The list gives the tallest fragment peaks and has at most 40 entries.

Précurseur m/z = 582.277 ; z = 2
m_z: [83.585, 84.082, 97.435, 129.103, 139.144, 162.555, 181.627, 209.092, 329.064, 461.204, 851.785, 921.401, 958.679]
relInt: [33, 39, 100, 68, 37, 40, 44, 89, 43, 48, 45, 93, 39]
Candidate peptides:
- KNEEM[+15.9949]QNVR | 0.60
- other | 0.40
Explained peaks: {"921.401": "y7", "461.204": "y7^2", "84.082": "imm K-17"}

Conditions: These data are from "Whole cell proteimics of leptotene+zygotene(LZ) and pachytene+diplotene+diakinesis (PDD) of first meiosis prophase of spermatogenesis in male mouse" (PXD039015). The sample was sourced from Mus musculus. The protein sample was treated with trypsin for digestion. The instrument in this experiment was Q Exactive Plus; ions were fragmented by HCD.